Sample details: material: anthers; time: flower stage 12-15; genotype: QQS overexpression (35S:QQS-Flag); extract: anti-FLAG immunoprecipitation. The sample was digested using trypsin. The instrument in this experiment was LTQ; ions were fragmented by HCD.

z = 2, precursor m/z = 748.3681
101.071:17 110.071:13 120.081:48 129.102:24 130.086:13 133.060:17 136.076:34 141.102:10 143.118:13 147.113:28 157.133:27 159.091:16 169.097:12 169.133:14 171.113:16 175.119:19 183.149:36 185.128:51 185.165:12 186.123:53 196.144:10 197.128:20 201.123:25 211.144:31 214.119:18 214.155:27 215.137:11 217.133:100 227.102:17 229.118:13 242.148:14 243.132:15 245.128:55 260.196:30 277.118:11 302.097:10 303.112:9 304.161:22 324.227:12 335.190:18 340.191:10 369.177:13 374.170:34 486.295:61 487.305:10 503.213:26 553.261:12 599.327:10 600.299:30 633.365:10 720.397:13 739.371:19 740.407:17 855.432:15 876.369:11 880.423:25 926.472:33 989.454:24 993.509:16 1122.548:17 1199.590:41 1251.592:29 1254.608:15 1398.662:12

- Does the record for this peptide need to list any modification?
  Yes. Modification entry: carbamidomethylation on C6.

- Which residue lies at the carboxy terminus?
  That is lysine (K).

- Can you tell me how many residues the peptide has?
  12 amino acid residues.

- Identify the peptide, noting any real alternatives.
  PFEELC[Carbamidomethyl]SFPELK, probability 90%

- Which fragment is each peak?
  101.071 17 none
110.071 13 none
120.081 48 imm(F)
129.102 24 y1-H2O
130.086 13 y1-NH3
133.060 17 none
136.076 34 none
141.102 10 none
143.118 13 none
147.113 28 y1
157.133 27 none
159.091 16 none
169.097 12 none
169.133 14 none
171.113 16 none
175.119 19 none
183.149 36 none
185.128 51 none
185.165 12 none
186.123 53 none
196.144 10 none
197.128 20 none
201.123 25 none
211.144 31 none
214.119 18 none
214.155 27 none
215.137 11 none
217.133 100 a2
227.102 17 none
229.118 13 none
242.148 14 none
243.132 15 none
245.128 55 b2
260.196 30 y2
277.118 11 none
302.097 10 none
303.112 9 none
304.161 22 none
324.227 12 none
335.190 18 none
340.191 10 none
369.177 13 none
374.170 34 b3
486.295 61 y4
487.305 10 none
503.213 26 b4
553.261 12 y9-NH3^2
599.327 10 none
600.299 30 none
633.365 10 y5
720.397 13 y6
739.371 19 none
740.407 17 none
855.432 15 none
876.369 11 none
880.423 25 y7
926.472 33 none
989.454 24 none
993.509 16 y8
1122.548 17 y9
1199.590 41 none
1251.592 29 y10
1254.608 15 none
1398.662 12 y11

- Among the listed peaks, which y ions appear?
  y1, y2, y4, y5, y6, y7, y8, y9, y10 and y11.

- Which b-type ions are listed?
  b2, b3 and b4.

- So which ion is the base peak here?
  That's a2 at m/z 217.133, in other words the first 2 residues (PF), charge 1+, minus CO.

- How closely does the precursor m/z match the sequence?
  Error +10.1 ppm vs. calculated m/z 748.3605.